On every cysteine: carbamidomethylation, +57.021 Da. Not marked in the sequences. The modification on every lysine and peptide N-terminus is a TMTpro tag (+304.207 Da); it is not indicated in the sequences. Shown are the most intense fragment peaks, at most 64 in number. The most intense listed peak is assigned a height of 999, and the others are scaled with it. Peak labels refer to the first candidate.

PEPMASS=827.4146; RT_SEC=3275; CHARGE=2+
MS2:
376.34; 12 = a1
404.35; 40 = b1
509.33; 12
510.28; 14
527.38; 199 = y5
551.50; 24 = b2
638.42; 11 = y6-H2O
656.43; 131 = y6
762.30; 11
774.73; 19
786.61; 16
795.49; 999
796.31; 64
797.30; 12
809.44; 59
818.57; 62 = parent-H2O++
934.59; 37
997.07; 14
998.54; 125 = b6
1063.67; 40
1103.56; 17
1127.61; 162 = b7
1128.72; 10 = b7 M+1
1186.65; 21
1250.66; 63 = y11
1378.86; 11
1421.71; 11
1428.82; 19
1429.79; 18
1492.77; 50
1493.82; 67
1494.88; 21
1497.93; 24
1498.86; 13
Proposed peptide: VFGQM[+15.9949]DEPPGTR (highly likely, 90%)
Mods: oxidation on M5; Monoisotopic mass: 1652.8153 Da; Precursor error: -0.4 ppm; Intensity explained: 35%; Bonds covered: 4 of 11; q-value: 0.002; Source protein: ATP synthase subunit beta (atpD, A0A5P2BWJ4); Taxon: Streptomyces venezuelae; Precursor neutral mass: 1652.815 Da; Cleavage: one end was not made by the enzyme; Order not shown by the fragments: G3-D6, P8-R12

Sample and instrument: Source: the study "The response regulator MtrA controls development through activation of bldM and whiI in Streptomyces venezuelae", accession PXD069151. Organism: Streptomyces venezuelae. The study asks how the response regulator MtrA controls development in Streptomyces venezuelae, whose deletion mutant is bald on R2YE but sporulates on MYM agar. Wild-type and mtrA deletion strains were grown on MYM or R2YE (without glucose) agar and compared by TMT-multiplexed proteomics. Conditions of this sample: strain: NRRL B-65442; material: mycelium from agar colonies; time: 5 days; mixed channels: wild type and mtrA deletion, each on MYM agar and R2YE agar; genome: NZ_CP018074.1. Proteins were subjected to digestion with trypsin. Precursors were fragmented using CID; instrument: Orbitrap Eclipse. Expect fragment mass errors of up to 0.5 m/z.